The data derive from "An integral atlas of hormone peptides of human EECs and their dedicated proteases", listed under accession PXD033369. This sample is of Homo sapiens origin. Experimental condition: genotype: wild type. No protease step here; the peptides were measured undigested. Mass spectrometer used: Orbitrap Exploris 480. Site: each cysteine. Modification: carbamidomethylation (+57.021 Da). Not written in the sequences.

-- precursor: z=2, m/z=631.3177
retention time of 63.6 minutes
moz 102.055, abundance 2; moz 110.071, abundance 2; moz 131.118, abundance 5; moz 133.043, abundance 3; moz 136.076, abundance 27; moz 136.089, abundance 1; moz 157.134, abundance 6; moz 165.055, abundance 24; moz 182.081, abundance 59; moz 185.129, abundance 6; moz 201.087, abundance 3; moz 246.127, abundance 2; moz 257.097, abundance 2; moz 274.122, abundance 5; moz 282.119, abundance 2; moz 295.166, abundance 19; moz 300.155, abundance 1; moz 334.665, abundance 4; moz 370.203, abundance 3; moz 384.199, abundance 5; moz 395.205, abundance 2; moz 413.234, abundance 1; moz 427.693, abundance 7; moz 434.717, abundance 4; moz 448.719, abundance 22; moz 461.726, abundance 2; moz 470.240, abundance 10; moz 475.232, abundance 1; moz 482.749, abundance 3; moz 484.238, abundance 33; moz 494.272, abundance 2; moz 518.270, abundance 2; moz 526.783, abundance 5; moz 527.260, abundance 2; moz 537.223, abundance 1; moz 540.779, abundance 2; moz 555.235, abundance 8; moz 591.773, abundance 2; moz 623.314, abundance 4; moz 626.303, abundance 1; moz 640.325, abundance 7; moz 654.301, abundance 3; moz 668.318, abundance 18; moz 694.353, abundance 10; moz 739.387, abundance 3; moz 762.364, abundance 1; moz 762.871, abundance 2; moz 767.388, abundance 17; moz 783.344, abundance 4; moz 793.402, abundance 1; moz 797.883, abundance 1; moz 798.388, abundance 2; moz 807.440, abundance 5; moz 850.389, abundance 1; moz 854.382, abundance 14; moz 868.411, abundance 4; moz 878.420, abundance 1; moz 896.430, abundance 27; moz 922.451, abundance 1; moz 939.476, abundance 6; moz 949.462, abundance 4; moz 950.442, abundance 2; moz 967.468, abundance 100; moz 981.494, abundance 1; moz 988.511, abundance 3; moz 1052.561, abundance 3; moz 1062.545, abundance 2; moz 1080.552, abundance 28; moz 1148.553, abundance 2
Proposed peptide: LCGSHLVEALY, 99%
Monoisotopic mass: 1260.6173 Da | Error: +2.8 ppm | Matched intensity: 76% | Cleavages seen: 7 of 10 | Stretches of unproven order: L1-C2, G3-H5
Fragment matches: y1 = 182.081 | y2 = 295.166 | y9 = 988.511 | b2 = 274.122 | b5 = 555.235 | b6 = 668.318 | b6++ = 334.665 | b7 = 767.388 | b7++ = 384.199 | b8 = 896.430 | b8++ = 448.719 | b9 = 967.468 | b9++ = 484.238 | b10 = 1080.552 | b10++ = 540.779 | b5-H2O = 537.223 | b8-H2O = 878.420 | b9-H2O = 949.462 | b9-H2O++ = 475.232 | b10-H2O = 1062.545 | a2 = 246.127 | a6 = 640.325 | a9 = 939.476 | a10 = 1052.561 | int AL-CO = 157.134 | int AL = 185.129 | int EA = 201.087 | int GSH = 282.119 | int VEA = 300.155 | int GSHL = 395.205 | imm(E) = 102.055 | imm(H) = 110.071 | imm(C(cam)) = 133.043 | imm(Y) = 136.076